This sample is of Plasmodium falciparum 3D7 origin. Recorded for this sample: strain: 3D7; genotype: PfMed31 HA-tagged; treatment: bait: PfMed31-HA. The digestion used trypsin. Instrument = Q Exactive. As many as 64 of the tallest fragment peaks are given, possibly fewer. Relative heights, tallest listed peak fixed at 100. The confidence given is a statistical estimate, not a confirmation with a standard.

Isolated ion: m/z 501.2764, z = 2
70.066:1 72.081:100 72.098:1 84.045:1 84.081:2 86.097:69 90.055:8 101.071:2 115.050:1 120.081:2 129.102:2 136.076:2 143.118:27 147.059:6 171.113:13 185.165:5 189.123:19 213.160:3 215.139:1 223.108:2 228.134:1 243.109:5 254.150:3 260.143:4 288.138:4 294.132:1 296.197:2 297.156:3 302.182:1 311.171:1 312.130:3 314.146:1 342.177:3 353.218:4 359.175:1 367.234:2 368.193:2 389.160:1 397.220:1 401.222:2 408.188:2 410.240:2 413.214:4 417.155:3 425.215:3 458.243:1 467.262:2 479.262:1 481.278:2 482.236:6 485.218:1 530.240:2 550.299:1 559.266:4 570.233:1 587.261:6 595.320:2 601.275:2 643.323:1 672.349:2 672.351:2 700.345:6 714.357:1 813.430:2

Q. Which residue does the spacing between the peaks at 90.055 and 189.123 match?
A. Observed 99.068, residue mass 99.068, matched to valine (V).

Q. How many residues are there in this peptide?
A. 10 residues.

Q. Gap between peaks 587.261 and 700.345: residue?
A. Taking the difference yields 113.084, in agreement with leucine or isoleucine (L/I), residue mass 113.084.

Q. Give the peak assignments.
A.
y(1) +A 90.055
y(2) +V 189.123
b(2) +AV 171.113
b(3) +G 228.134
b(5) +GQ 413.214
b(6) +C[+71.0371] 587.261
b(7) +I 700.345
b(8) +L 813.430
b(6)-NH3 570.233
a(2) 143.118
a(6) 559.266
a(7) 672.349
internal GG 115.050
internal LV-CO 185.165
internal LV 213.160
internal GGQ 243.109
internal C[+71.0371]I-CO 260.143
internal C[+71.0371]I 288.138
internal VGGQ 342.177
internal C[+71.0371]IL 401.222
internal GGQC[+71.0371] 417.155
imm V 72.081
imm Q-NH3 84.045
imm L/I 86.097
imm Q 101.071

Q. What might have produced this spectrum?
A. AVGGQC[+71.0371]ILVA
P(correct): 90%
Close rivals: n/a